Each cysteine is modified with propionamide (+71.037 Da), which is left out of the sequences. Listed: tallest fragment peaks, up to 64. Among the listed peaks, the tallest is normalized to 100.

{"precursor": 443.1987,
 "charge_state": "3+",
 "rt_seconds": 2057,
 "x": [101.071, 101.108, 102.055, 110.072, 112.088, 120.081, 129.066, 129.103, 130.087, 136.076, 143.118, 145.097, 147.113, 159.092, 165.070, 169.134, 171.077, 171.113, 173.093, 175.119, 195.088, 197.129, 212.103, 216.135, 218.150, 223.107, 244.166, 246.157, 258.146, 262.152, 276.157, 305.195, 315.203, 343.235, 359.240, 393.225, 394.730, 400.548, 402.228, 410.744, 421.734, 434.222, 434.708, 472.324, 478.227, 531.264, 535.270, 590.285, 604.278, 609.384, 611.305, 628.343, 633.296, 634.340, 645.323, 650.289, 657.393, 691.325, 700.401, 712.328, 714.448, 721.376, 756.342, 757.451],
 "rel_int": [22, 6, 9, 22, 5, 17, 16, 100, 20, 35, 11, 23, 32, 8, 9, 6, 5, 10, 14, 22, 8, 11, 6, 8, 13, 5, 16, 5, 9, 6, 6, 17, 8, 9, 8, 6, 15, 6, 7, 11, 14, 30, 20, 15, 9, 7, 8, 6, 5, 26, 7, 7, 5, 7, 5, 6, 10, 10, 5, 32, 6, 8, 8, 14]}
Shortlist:
1. SKWEM[+15.9949]DTSEAK (99%)
Modified residues: oxidation on M5
Intensity explained: 29%
Backbone bonds with an ion: 7 of 10
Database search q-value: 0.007
From protein: YLP motif-containing protein 1 (YLPM1, P49750)
Protein's organism: Homo sapiens
Observed mass: 1326.574 Da
Order taken from the database: S1-K2, W3-E4, S8-E9
Labelled peaks:
y1-H2O 129.103
y1 147.113
y4 434.222
y1-NH3 130.087
y2 218.150
immonium E 102.055
y5 535.270
immonium W 159.092
b2 216.135
b4 531.264
immonium K 101.108
y6 650.289

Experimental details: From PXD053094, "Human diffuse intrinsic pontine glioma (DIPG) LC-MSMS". The sample was sourced from Homo sapiens. Experimental condition: material: anti-Flag immunoprecipitate from whole-cell lysate; extract: Flag affinity pull-down, SDS-PAGE gel bands. Protein cleavage by trypsin. Instrument: Q Exactive HF; fragmentation: HCD.